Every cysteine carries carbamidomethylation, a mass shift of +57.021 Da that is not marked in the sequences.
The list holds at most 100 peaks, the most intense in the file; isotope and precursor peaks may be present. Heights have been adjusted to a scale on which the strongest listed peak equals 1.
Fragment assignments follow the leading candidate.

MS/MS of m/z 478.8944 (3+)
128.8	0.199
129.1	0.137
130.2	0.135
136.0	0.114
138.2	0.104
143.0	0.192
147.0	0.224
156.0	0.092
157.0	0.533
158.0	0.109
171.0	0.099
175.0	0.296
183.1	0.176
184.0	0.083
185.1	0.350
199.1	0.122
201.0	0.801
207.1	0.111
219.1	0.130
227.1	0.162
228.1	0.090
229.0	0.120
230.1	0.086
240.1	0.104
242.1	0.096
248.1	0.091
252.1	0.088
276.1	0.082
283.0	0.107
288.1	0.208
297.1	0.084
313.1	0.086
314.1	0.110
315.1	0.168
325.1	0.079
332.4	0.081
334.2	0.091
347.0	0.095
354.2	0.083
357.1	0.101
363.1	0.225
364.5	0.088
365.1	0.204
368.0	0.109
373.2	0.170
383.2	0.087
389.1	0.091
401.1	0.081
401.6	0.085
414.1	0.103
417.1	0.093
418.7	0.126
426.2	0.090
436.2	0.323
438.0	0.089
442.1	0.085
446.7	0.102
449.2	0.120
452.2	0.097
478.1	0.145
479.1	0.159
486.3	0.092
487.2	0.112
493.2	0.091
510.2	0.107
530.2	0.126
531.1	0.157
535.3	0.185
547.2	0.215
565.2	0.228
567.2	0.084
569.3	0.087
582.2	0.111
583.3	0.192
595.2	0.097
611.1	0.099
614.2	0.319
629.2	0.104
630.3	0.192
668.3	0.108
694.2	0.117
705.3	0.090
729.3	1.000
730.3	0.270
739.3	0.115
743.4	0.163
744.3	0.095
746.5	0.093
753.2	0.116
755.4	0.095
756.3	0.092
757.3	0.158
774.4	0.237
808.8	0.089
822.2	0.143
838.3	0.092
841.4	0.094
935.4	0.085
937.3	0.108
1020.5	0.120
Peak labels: 157.0 = a2 or y1-H2O | 185.1 = b2 | 436.2 = b9²⁺ | 175.0 = y1 | 565.2 = y4 | 822.2 = y7 | 694.2 = y5 | 314.1 = b3 | 937.3 = y8 | 383.2 = y6²⁺
ID: AIEALDGAEWM[Oxidation]GR [probable, 90%]
Mods: oxidation on M11
Monoisotopic mass: 1433.6609 Da
Precursor mass error: +0.3 ppm
Explained intensity: 15%
Protein: RNA-binding region RNP-1 (Tery_4702, Q10VQ9)
Species: Trichodesmium erythraeum
Order taken from the database: A1-I2, A4-L5, W10-G12

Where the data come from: Source species: Trichodesmium erythraeum IMS101. Conditions of this sample: strain: IMS101. The protease here was trypsin. The data come from Orbitrap Fusion. The fragment scans are low resolution (about ±0.5 m/z).